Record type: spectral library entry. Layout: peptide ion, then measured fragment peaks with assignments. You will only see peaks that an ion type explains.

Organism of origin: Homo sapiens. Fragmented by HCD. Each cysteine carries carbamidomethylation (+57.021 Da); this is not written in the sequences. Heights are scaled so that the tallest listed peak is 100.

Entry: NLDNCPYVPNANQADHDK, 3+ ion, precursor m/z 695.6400
101.071 5 imm. Q
110.072 45 imm. H
129.102 36 y1-H2O
130.086 14 y1-NH3
133.043 28 imm. C(cam)
136.076 56 imm. Y
147.113 18 y1
200.139 100 a2
211.107 22 b2-NH3
212.103 39 PN internal
228.134 37 b2
230.077 13 DN internal
233.128 58 PY-CO internal
253.094 20 DH internal
261.123 72 PY internal
262.139 11 y2
275.081 13 NC internal
283.140 11 PNA internal
343.160 9 b3
360.191 14 PYV internal
390.107 14 DNC internal
399.198 30 y3
421.153 26 CPY internal
457.203 11 b4
474.230 4 YVPN internal
514.224 13 y4
520.221 10 CPYV internal
525.239 5 PNANQ internal
555.251 20 y10^2
585.261 13 y5
600.208 9 b5-NH3
617.233 25 b5
827.359 14 y7
898.395 14 y8
1012.435 10 y9
1091.481 11 y10-H2O
1092.462 22 y10-NH3
1109.496 79 y10
Chance of being right: 99%

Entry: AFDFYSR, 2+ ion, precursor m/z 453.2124
112.088 1 imm. R-NH3
120.081 100 imm. F
136.076 8 imm. Y
158.093 4 y1-NH3
175.120 12 y1
191.118 67 a2
219.114 11 b2
223.108 1 YS-CO internal
235.108 10 FD-CO internal
245.125 7 y2-NH3
251.103 2 YS internal
262.152 7 y2
263.103 12 FD internal
283.145 4 FY-CO internal
311.139 1 FY internal
334.141 6 b3
407.205 1 y3-H2O
408.190 5 y3-NH3
425.216 15 y3
426.167 2 DFY internal
554.274 3 y4-H2O
555.262 3 y4-NH3
572.285 49 y4
669.301 4 y5-H2O
670.290 5 y5-NH3
687.311 54 y5
834.381 2 y6
Chance of being right: 99%

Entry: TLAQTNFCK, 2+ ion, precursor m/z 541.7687
120.081 1 imm. F
129.102 4 y1-H2O
130.086 3 y1-NH3
133.043 2 imm. C(cam)
147.113 4 y1
157.133 1 LA-CO internal
185.128 2 LA internal
187.144 100 a2
200.103 6 AQ internal
215.139 26 b2
216.098 4 TN internal
230.113 2 QT internal
262.118 2 NF internal
283.141 1 AQT-H2O internal
286.177 3 b3
289.133 3 y2-H2O
290.117 2 y2-NH3
301.151 2 AQT internal
307.143 20 y2
308.107 2 FC internal
363.167 3 TNF internal
390.180 2 y6-H2O^2
415.194 2 AQTN internal
454.211 11 y3
491.227 1 QTNF internal
551.231 2 y4-NH3
568.255 6 y4
652.281 1 y5-NH3
669.304 18 y5
779.351 3 y6-H2O
780.334 7 y6-NH3
797.362 7 y6
850.391 2 y7-H2O
851.373 3 y7-NH3
868.399 29 y7
981.492 1 y8
Chance of being right: 99%

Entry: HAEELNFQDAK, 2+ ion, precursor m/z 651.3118
110.072 76 imm. H
120.081 11 imm. F
129.102 19 y1-H2O
130.086 11 y1-NH3
147.113 18 y1
181.108 37 a2
200.139 6 y2-H2O
201.087 3 AE internal
209.103 100 b2
218.150 49 y2
244.092 6 QD internal
262.118 3 NF internal
276.133 3 FQ internal
315.128 3 QDA internal
320.135 25 b3-H2O
330.129 3 AEE internal
333.177 22 y3
338.146 13 b3
391.159 7 FQD internal
439.190 3 a4
443.223 5 y4-H2O
444.209 6 y4-NH3
449.179 3 b4-H2O
461.236 11 y4
467.189 24 b4
505.203 3 NFQD internal
552.279 5 a5
580.272 24 b5
608.303 15 y5
642.304 29 precursor-H2O^2
676.306 3 b6-H2O
677.284 5 b6-NH3
694.315 32 b6
705.319 4 y6-NH3
722.346 18 y6
813.389 5 a7
835.431 22 y7
841.383 20 b7
964.471 27 y8
969.444 10 b8
1066.463 5 b9-H2O
1067.444 5 b9-NH3
1075.507 13 y9-H2O
1084.469 35 b9
1093.516 87 y9
1146.539 3 y10-H2O
1147.527 3 y10-NH3
1155.502 11 b10
1164.553 69 y10
Chance of being right: 99%

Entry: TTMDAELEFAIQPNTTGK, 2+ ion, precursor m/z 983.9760
129.102 5 y1-H2O
147.113 5 y1
175.108 7 a2
185.092 9 b2-H2O
201.087 7 AE internal
203.103 12 b2
204.134 8 y2
212.103 4 PN internal
219.112 4 FA internal
247.074 5 MD internal
305.182 9 y3
313.151 5 PNT internal
314.171 4 AEL internal
316.114 7 DAE internal
316.132 5 b3-H2O
318.112 6 MDA internal
348.123 5 TMD internal
348.155 5 EFA internal
406.230 8 y4
414.199 4 PNTT internal
419.160 4 TMDA internal
429.199 3 DAEL internal
431.159 4 b4-H2O
447.154 6 MDAE internal
449.171 8 b4
461.239 5 LEFA internal
502.197 5 b5-H2O
520.208 4 b5
520.273 5 y5
599.316 7 y6-H2O
600.301 5 y6-NH3
617.326 100 y6
631.238 6 b6-H2O
649.250 7 b6
727.373 15 y7-H2O
728.358 24 y7-NH3
745.383 9 y7
858.470 11 y8
929.507 14 y9
1076.575 12 y10
1205.618 12 y11
1318.701 7 y12
1447.757 5 y13
Chance of being right: 99%

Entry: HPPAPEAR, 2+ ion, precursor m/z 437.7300
110.071 20 imm. H
235.119 37 b2
246.155 21 y2
314.160 6 b3-H2O
320.672 13 y6^2
369.200 100 y7^2
428.725 34 precursor-H2O^2
472.250 4 y4
492.243 5 PPAPE internal
543.288 13 y5
640.340 56 y6
737.393 22 y7
Chance of being right: 99%